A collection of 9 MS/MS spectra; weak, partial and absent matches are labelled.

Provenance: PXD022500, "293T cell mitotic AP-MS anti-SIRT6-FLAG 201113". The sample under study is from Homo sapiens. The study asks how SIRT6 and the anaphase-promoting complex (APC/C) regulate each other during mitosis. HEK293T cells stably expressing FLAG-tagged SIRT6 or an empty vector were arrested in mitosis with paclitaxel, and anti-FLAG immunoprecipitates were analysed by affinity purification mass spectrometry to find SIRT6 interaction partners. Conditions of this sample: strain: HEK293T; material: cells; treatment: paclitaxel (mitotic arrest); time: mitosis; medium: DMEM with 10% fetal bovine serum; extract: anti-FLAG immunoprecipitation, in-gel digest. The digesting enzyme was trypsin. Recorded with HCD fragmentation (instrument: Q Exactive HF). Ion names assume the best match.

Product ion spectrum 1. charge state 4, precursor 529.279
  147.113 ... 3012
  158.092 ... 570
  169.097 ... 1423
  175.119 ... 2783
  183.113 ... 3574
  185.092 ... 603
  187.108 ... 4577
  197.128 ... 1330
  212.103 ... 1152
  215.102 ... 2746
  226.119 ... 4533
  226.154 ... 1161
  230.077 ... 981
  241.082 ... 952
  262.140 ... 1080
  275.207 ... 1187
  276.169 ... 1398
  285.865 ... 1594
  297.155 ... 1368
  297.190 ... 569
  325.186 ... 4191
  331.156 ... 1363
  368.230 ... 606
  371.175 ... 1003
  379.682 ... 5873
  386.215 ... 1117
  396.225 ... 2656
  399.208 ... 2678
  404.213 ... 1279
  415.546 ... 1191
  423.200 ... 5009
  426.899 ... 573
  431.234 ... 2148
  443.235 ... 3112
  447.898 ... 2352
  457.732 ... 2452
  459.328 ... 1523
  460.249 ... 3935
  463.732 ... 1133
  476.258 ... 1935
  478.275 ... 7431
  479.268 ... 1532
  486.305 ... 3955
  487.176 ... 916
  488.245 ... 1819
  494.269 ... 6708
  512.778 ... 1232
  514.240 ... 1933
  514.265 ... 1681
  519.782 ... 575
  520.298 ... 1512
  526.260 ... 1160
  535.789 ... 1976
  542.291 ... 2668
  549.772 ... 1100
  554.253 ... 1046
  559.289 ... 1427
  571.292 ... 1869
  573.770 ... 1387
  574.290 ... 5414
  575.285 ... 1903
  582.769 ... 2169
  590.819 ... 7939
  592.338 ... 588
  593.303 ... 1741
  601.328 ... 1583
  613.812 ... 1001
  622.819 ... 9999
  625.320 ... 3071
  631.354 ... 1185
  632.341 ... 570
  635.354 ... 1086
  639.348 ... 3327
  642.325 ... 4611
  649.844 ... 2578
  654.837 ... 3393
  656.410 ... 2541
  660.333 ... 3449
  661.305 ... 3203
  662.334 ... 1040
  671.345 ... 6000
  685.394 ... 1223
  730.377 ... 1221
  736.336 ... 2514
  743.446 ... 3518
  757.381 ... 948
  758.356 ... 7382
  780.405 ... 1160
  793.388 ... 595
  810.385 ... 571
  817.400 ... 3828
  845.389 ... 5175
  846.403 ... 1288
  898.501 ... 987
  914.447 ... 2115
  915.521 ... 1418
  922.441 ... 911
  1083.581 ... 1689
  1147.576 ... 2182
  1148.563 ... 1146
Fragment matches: {"y10++": 622.819, "y10-CH4SO++": 590.819, "y11++": 671.345, "y9++": 574.290, "b6-H2O": 642.325, "int PQV": 325.186, "b6": 660.333, "y11-CH4SO++": 639.348, "y1": 147.113, "y9-CH4SO++": 542.291, "b4": 396.225, "y11+++": 447.898, "y9": 1147.576, "y9-CH4SO": 1083.581, "y5-CH4SO": 601.328, "b5": 559.289, "b2": 169.097, "b3": 297.155, "y10+++": 415.546, "y2": 262.140, "y11-H2O++": 662.334, "y10-H2O++": 613.812, "a4": 368.230, "y6": 793.388, "a6": 632.341}
Suggested sequence: APQVYTIPPPKEQM[+15.9949]AK[+57.0215]DK (low) or APQVYTIPPPKE[+57.0215]QM[+15.9949]AKDK (very low)
Localization is not certain.

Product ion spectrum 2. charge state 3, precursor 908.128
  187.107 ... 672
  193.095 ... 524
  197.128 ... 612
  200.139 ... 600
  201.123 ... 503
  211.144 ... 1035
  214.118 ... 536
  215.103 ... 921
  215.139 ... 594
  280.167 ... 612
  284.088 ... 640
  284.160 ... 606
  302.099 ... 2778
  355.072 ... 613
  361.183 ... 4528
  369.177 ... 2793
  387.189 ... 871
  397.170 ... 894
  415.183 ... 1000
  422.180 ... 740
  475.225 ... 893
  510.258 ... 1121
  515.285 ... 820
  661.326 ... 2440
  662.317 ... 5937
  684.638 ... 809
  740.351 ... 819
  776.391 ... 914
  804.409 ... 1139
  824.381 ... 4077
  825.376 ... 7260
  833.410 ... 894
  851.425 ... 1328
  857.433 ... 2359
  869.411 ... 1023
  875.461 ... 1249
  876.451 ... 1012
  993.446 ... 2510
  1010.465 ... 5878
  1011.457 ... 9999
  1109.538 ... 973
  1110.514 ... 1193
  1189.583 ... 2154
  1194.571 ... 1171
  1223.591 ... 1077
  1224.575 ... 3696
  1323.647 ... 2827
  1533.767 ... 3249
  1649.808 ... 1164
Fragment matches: {"y11++": 662.317, "y8": 1010.465, "y3": 361.183, "y7": 824.381, "y10": 1224.575, "y13": 1533.767, "y11": 1323.647, "b3": 302.099, "y8-NH3": 993.446, "y6": 661.326, "b8-H2O": 857.433, "b8": 875.461, "b5-H2O": 510.258, "int PI": 211.144, "b4": 415.183, "y9": 1109.538, "int VN[+0.9840]": 215.103, "b7": 776.391, "b4-H2O": 397.170, "y4": 475.225, "a4": 387.189, "int SV": 187.107, "b3-H2O": 284.088, "int AK": 200.139, "int VN": 214.118, "int TV": 201.123}
Suggested sequence: EGDLLFTVAKDPIVN[+0.9840]VWYSVNGER (medium) or EGDLLFTVAKDPIVNVWYSVN[+0.9840]GER (very low)
Localization is not certain.

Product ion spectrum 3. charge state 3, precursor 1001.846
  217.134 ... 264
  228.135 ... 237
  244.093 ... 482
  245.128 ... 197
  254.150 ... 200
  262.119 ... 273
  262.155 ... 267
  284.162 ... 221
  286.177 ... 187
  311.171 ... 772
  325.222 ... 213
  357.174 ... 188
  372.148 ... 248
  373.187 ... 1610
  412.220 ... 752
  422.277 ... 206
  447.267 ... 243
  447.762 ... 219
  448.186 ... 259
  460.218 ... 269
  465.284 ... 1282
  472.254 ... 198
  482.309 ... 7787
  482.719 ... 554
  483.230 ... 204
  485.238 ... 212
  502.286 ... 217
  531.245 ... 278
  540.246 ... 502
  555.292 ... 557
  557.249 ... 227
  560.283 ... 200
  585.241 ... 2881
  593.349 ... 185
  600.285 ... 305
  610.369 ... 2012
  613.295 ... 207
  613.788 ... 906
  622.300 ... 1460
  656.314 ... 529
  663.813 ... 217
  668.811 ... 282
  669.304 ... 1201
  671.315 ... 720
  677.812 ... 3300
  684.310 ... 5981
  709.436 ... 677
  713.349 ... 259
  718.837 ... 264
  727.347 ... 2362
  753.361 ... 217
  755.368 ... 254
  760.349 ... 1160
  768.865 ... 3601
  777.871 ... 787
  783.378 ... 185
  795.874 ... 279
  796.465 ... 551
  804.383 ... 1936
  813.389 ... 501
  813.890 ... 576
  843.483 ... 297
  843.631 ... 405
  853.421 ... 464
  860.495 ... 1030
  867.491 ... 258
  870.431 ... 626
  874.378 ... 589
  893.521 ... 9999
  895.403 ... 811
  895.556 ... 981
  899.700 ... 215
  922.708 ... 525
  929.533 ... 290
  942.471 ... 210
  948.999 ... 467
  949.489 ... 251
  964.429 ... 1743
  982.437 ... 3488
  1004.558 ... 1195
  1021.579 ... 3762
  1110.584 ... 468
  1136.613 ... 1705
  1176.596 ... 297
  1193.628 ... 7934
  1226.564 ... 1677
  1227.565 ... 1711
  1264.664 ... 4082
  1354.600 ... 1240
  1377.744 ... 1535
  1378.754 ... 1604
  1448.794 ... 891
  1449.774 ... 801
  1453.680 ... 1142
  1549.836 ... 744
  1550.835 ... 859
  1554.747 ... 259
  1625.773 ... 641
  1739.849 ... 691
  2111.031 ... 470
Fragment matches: nothing assigned
Suggested sequence: none found

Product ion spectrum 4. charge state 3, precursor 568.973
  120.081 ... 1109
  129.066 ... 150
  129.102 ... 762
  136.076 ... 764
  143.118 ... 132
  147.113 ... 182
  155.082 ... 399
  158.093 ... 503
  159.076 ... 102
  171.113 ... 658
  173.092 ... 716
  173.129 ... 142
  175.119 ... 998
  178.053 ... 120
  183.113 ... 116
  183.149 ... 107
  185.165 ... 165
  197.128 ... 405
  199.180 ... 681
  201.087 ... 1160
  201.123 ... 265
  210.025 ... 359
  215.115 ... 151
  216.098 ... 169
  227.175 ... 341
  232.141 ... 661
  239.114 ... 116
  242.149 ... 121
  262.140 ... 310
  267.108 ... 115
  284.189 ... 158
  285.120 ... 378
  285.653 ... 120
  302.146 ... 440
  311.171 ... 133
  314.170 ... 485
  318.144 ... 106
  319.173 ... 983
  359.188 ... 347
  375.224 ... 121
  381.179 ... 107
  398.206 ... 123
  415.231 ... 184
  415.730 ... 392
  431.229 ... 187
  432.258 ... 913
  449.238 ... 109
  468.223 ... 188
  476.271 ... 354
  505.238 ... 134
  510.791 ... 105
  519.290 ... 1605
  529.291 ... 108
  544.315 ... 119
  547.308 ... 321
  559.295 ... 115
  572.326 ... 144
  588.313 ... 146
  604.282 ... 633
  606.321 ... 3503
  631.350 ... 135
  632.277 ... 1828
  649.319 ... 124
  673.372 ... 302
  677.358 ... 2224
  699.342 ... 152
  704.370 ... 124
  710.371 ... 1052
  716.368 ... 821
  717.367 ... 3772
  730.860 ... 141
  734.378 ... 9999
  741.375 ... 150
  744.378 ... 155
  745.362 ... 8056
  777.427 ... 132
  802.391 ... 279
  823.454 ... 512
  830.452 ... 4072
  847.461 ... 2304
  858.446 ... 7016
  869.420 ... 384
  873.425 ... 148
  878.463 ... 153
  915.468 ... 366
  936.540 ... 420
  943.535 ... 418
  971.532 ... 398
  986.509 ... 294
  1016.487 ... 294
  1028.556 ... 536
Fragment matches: {"y8": 734.378, "b7": 745.362, "b8": 858.446, "a8": 830.452, "a7": 717.367, "y6": 606.321, "y9": 847.461, "y7": 677.358, "b6": 632.277, "y5": 519.290, "y1": 175.119, "y3": 319.173, "y4": 432.258, "y8-H2O": 716.368, "imm Y": 136.076, "int LL-CO": 199.180, "y2": 232.141, "int LG": 171.113, "a6": 604.282, "b10": 1028.556, "y1-NH3": 158.093, "y3-NH3": 302.146, "a9": 943.535, "b9": 971.532, "int LL": 227.175, "int SL": 201.123, "y4-NH3": 415.231, "int GAS": 216.098, "y2-NH3": 215.115, "int GA": 129.066, "y6-H2O": 588.313, "int SL-CO": 173.129, "int LG-CO": 143.118, "int GAL": 242.149, "int SL-H2O": 183.113, "int AS": 159.076}
Suggested sequence: YRSD[-18.0106]GALLLGASSLSGR (medium) or YRS[-18.0106]DGALLLGASSLSGR (very low)
Localization is not certain.

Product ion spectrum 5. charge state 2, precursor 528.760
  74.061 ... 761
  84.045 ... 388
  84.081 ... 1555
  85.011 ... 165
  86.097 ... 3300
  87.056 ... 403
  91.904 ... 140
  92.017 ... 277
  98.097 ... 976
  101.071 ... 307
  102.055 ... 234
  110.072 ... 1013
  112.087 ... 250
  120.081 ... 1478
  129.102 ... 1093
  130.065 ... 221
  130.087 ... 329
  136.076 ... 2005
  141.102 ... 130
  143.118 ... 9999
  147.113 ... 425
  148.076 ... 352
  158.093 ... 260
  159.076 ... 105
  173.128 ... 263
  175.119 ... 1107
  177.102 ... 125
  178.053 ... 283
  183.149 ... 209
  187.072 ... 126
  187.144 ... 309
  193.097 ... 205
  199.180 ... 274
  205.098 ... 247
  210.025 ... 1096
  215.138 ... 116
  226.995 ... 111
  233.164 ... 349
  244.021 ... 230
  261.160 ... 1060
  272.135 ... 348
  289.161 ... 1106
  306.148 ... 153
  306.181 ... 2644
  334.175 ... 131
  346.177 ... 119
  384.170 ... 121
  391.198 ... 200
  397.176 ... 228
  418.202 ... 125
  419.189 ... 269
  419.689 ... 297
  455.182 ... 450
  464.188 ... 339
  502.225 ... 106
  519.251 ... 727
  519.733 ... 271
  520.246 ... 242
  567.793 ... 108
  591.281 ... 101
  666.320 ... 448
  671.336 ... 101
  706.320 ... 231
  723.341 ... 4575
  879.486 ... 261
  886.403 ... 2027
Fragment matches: {"a1": 143.118, "y6": 723.341, "imm L/I": 86.097, "a2": 306.181, "y7": 886.403, "imm Y": 136.076, "imm F": 120.081, "y1": 175.119, "y2": 289.161, "imm T": 74.061, "y4": 519.251, "y5": 666.320, "imm N": 87.056, "imm E-H2O": 84.045, "y2-NH3": 272.135, "y1-NH3": 158.093, "imm R-NH3": 112.087, "int GF": 205.098, "parent-NH3++": 520.246, "imm E": 102.055, "y6-NH3": 706.320, "b3": 391.198, "b2": 334.175, "int GF-CO": 177.102, "y3": 418.202, "y4-NH3": 502.225}
Suggested sequence: [+57.0215]-LYGFTENR (fairly high)
Share of listed intensity explained: 70%
Bond coverage: 7 of 7
Order taken from the database: none

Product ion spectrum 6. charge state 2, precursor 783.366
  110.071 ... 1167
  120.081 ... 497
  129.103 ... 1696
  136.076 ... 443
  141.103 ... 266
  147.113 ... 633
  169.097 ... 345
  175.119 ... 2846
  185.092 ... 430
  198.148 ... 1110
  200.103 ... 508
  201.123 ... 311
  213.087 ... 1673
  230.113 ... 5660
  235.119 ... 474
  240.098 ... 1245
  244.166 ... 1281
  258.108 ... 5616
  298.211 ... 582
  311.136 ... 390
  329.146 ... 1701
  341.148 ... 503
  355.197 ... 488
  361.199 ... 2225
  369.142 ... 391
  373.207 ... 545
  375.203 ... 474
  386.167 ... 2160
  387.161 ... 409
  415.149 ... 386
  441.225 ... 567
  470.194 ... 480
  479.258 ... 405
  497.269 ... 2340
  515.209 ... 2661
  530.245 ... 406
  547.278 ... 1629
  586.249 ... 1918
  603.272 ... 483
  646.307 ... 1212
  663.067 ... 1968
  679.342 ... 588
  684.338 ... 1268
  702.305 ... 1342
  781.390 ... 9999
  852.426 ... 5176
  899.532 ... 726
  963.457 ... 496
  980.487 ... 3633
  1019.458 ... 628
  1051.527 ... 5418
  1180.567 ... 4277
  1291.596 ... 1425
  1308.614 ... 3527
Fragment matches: {"y5": 781.390, "a2": 230.113, "b2": 258.108, "y8": 1051.527, "y6": 852.426, "y9": 1180.567, "y7": 980.487, "y10": 1308.614, "y1": 175.119, "b4": 515.209, "y2": 361.199, "b3": 386.167, "b5": 586.249, "int QEA": 329.146, "y3": 547.278, "y10-NH3": 1291.596, "y4": 684.338, "b2-H2O": 240.098, "y10-NH3++": 646.307, "imm H": 110.071, "b9": 1019.458, "int AQ": 200.103, "y7-NH3": 963.457, "b10++": 603.272, "int PH": 235.119, "b3-NH3": 369.142, "int QEA-H2O": 311.136, "int AP": 169.097, "int AP-CO": 141.103}
Suggested sequence: [+57.0215]-AEQEAQAPHWWR (medium) or AE[+57.0215]QEAQAPHWWR (very low)
Localization is not certain.

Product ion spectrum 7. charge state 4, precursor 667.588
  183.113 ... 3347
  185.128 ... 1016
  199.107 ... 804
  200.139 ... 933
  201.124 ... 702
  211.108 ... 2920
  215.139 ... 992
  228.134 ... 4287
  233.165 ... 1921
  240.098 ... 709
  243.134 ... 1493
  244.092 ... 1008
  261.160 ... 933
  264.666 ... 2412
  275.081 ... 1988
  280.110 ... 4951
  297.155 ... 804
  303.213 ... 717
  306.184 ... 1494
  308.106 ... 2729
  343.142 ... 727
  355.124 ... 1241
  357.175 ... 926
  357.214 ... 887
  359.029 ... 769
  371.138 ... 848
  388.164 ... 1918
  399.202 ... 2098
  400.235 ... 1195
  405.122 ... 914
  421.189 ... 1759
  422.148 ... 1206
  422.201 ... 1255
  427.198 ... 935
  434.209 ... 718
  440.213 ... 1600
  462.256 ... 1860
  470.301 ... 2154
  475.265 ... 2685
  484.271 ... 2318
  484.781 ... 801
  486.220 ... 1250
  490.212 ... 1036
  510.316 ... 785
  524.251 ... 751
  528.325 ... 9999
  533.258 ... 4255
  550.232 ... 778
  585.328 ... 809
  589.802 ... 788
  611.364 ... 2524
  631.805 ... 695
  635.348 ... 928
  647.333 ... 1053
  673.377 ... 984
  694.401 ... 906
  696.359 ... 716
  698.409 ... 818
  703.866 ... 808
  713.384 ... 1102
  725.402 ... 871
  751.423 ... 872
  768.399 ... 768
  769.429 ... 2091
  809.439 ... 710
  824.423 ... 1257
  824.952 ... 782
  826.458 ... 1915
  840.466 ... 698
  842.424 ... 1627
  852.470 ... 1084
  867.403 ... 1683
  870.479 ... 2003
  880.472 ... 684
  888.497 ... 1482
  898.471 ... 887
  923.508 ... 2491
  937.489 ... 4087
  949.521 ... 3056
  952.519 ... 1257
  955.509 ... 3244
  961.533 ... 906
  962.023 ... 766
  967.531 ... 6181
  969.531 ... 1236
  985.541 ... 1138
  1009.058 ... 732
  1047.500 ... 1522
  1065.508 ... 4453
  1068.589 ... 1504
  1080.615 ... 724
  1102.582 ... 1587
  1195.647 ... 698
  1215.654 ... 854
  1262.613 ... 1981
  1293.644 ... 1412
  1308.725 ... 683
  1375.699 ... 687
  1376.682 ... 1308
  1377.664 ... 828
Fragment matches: {"y4": 528.325, "y9-H3PO4": 967.531, "int C[+57.0215]F-CO": 280.110, "y9": 1065.508, "b2": 228.134, "y9++": 533.258, "y16-NH3++": 937.489, "b2-NH3": 211.108, "int C[+57.0215]F": 308.106, "y5-H3PO4": 611.364, "y4++": 264.666, "y9-H3PO4++": 484.271, "int DLKL": 470.301, "y7-H3PO4": 769.429, "y8-H3PO4": 870.479, "int NC[+57.0215]": 275.081, "int FL-CO": 233.165, "b3": 388.164, "int C[+57.0215]FL": 421.189, "y7": 867.403, "y9-H2O": 1047.500, "y5-H3PO4++": 306.184, "int LE": 243.134, "int LEQD": 486.220, "int NC[+57.0215]F": 422.148, "int QD": 244.092, "int LE-CO": 215.139, "a2": 200.139, "int FL": 261.160, "int QDL": 357.175, "y17-H3PO4++": 961.533, "int DLK": 357.214, "b3-NH3": 371.138, "y12++": 703.866, "int PT": 199.107, "y10++": 589.802, "y4-H2O": 510.316, "int C[+57.0215]FLE": 550.232, "y9-H2O++": 524.251, "y10-H3PO4": 1080.615, "y7++": 434.209, "y2": 303.213, "y11-H3PO4": 1195.647, "y12-H3PO4": 1308.725}
Suggested sequence: LNC[+57.0215]FLEQDLKLDIPTGTT[+79.9663]PQRK (high)
Share of listed intensity explained: 56%
Bond coverage: 8 of 21
Order taken from the database: L1-N2, F4-K10, L11-D12, P14-T15, G16-T18, P19-Q20, R21-K22

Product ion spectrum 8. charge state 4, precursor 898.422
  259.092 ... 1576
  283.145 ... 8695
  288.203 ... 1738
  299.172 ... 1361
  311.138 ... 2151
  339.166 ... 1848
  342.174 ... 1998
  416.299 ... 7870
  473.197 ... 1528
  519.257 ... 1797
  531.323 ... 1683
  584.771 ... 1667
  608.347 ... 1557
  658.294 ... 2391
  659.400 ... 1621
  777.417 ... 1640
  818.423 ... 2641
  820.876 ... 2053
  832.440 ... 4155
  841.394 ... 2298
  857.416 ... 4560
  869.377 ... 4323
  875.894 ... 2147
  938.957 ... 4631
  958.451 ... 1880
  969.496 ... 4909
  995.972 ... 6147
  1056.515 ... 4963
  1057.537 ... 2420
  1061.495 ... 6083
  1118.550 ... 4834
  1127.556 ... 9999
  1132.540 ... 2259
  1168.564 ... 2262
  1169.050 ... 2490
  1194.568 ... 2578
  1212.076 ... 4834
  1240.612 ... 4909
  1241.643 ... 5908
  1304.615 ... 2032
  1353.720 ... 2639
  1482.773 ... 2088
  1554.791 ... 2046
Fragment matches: {"y9": 1127.556, "a2": 283.145, "y3": 416.299, "y16++": 995.972, "y17++": 1061.495, "y8": 1056.515, "y7": 969.496, "y20++": 1212.076, "y15++": 938.957, "y14++": 857.416, "b7": 869.377, "y6": 832.440, "y11": 1353.720, "y19++": 1168.564, "b2": 311.138, "y12": 1482.773, "y22++": 1304.615, "y4": 531.323, "y13++": 777.417, "int EE": 259.092, "int LNA": 299.172}
Suggested sequence: FYQTAEELNASTLMNYC[+57.0215]AEIIASHWDDLRK via the M+1 peak (low) or FYQTAEELN[+0.9840]ASTLMNYC[+57.0215]AEIIASHWDDLRK (very low) or FYQ[+0.9840]TAEELNASTLMNYC[+57.0215]AEIIASHWDDLRK (very low)
The 1 Da shift has two readings: isotope or deamidation.

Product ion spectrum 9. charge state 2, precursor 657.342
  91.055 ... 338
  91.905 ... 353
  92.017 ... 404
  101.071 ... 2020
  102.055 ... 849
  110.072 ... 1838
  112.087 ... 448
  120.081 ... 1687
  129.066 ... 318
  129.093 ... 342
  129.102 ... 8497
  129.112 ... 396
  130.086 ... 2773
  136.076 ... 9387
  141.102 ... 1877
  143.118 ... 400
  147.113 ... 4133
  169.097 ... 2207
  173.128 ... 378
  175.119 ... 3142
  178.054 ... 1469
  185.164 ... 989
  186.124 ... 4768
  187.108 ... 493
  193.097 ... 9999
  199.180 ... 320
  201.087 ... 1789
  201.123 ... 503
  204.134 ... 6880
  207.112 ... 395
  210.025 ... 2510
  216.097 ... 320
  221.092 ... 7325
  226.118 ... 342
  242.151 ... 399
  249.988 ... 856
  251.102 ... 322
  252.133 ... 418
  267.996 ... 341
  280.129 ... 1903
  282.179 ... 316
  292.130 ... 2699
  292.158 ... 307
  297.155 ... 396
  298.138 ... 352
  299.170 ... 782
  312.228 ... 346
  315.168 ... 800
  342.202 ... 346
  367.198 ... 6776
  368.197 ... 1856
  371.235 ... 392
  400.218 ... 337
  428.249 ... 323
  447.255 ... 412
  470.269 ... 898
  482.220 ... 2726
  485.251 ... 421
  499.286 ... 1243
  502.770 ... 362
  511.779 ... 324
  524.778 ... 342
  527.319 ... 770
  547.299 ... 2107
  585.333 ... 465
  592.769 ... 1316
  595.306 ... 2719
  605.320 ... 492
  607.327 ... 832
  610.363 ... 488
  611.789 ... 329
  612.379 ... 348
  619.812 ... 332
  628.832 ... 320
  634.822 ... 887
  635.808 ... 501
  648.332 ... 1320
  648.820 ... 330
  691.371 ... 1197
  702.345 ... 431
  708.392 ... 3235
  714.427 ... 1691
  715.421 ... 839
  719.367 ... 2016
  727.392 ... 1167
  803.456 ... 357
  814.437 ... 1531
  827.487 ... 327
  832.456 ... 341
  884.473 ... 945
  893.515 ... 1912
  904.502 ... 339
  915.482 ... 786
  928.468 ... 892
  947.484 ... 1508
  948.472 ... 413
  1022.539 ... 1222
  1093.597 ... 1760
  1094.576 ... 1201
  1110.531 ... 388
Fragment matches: {"a2": 193.097, "imm Y": 136.076, "y1-H2O": 129.102, "b2": 221.092, "y2": 204.134, "y3": 367.198, "y2-H2O": 186.124, "y1": 147.113, "y6": 708.392, "y1-NH3": 130.086, "y4": 482.220, "y5": 595.306, "b3": 292.130, "y9++": 547.299, "b6": 719.367, "y7": 893.515, "int AE": 201.087, "y9": 1093.597, "b7-H2O": 814.437, "b8": 947.484, "parent-H2O++": 648.332, "int AEK[+57.0215]L": 499.286, "y8": 1022.539, "y6-NH3": 691.371, "imm E": 102.055, "int EK[+57.0215]": 315.168, "int K[+57.0215]LID": 527.319, "y2-NH3": 187.108, "b6-NH3": 702.345, "y7++": 447.255, "int EK[+57.0215]-H2O": 297.155, "b9": 1110.531, "y8-H2O++": 502.770, "int LID": 342.202, "b7": 832.456, "y10-H2O++": 619.812, "parent-NH3++": 648.820, "y8++": 511.779, "int EK[+57.0215]L": 428.249, "y10++": 628.832}
Suggested sequence: GYAEK[+57.0215]LIDYGK (medium)